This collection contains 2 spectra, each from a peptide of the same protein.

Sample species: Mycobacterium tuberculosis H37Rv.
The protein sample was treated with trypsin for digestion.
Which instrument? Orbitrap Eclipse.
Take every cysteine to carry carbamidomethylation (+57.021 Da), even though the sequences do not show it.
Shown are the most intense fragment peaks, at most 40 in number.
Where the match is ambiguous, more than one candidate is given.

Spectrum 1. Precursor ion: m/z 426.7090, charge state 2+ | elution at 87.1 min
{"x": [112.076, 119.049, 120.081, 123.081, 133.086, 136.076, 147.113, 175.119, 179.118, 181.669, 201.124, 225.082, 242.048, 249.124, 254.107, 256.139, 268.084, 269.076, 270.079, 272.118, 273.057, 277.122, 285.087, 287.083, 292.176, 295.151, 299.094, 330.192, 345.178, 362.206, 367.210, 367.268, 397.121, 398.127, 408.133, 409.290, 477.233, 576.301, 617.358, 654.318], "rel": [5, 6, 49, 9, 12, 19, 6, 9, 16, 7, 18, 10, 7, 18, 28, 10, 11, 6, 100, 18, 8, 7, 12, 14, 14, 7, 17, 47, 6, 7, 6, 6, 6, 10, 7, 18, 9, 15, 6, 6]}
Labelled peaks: 147.113 is y1+ +K, 362.206 is y3+ +QS, 477.233 is y4+ +D, 576.301 is y5+ +V, 277.122 is b2+ +FE, 345.178 is y3-NH3+, 249.124 is a2+, 120.081 is imm(F)
Putative peptide: FEVDQSK
Certainty: good

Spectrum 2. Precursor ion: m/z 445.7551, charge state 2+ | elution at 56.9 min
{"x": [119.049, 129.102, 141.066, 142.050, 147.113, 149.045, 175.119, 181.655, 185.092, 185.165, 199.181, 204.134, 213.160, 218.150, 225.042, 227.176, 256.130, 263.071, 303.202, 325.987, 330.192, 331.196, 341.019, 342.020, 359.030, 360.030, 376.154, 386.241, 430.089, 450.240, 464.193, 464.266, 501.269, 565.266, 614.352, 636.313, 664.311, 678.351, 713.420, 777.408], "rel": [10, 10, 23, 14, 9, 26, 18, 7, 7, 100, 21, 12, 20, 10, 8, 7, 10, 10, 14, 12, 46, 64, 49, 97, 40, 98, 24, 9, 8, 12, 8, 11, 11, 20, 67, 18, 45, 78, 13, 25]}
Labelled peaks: 147.113 is y1+ +K, 204.134 is y2+ +G, 303.202 is y3+ +V, 450.240 is y4+ +M[Oxidation], 565.266 is y5+ +D, 678.351 is y6+ +L, 213.160 is b2+ +LV, 129.102 is y1-H2O+, 386.241 is y4-CH4SO+, 501.269 is y5-CH4SO+, 614.352 is y6-CH4SO+, 713.420 is y7-CH4SO+, 185.165 is a2+, 376.154 is internal LDM[Oxidation]
Putative peptide: LVLDM[Oxidation]VGK
Certainty: firm

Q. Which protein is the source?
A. Inosine-5'-monophosphate dehydrogenase (guaB, P9WKI7).

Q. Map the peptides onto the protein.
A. FEVDQSK (177-183), LVLDMVGK (291-298).

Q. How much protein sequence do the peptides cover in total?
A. Sequence coverage: 15/529 residues, 3%.